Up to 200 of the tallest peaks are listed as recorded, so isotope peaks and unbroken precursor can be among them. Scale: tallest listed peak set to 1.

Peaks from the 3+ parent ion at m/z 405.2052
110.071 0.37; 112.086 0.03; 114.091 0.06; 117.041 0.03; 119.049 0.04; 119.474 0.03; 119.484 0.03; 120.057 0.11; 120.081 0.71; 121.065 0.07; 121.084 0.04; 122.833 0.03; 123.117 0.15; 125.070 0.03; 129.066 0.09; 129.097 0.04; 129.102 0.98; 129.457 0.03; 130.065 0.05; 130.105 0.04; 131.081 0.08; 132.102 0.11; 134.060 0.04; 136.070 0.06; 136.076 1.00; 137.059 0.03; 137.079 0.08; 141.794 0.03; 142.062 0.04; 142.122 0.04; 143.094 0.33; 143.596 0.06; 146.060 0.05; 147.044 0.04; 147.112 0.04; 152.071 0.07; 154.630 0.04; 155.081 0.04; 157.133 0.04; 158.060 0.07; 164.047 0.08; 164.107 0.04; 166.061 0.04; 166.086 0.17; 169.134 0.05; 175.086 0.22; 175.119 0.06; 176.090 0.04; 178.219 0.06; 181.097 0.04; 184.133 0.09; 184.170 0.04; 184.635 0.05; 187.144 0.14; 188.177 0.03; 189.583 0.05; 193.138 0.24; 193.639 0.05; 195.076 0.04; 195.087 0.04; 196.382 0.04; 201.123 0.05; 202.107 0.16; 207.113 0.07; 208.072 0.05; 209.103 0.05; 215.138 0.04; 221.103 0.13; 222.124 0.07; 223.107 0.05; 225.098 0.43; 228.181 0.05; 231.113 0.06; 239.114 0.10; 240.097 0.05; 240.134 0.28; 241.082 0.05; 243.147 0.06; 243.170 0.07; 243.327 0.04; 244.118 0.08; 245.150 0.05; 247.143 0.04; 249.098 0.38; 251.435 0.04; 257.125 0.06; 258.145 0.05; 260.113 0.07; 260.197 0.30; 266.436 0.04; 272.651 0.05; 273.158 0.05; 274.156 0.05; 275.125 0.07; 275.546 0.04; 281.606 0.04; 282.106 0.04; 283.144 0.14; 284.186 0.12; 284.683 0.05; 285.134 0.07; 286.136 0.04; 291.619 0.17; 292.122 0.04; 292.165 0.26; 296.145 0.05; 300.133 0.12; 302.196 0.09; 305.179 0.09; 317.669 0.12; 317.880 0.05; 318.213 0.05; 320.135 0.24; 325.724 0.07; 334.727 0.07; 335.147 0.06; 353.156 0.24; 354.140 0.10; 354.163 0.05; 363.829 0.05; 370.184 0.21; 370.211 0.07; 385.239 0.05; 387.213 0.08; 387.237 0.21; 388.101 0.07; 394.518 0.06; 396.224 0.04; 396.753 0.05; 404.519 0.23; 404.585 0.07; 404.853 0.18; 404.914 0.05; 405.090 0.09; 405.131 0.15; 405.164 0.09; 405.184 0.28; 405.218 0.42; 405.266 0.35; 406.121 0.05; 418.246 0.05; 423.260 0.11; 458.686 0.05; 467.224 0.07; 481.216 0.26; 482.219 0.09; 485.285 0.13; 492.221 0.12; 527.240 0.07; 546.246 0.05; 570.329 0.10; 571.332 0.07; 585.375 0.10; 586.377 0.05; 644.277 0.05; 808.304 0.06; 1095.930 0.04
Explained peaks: imm(Y) = 136.08, imm(F) = 120.08, b2 = 225.10, imm(H) = 110.07, y2 = 260.20, b4 = 481.22, b3 = 353.16, y3 = 423.26, y1 = 132.10, y4 = 570.33, b4 M+1 = 482.22, imm(Y) M+1 = 137.08, y4 M+1 = 571.33, y2-17 = 243.17, b3-18 = 335.15, y1-18 = 114.09, b5 = 644.28, imm(F) M+1 = 121.08
Proposed peptide: SHQQYFYKI, high
PTMs: none
Elemental formula: C58H80N14O15
Mass error: +0.8 ppm
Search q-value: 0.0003
Residues whose order the peaks leave open: S1-H2

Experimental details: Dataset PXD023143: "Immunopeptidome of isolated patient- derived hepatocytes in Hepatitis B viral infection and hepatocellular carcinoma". The biological source of the sample is Homo sapiens. The sample: extract: HLA-I bound peptides (immunoprecipitation). The peptides under study were measured in the absence of a protease digestion step. Recorded with HCD fragmentation (instrument: Orbitrap Fusion Lumos).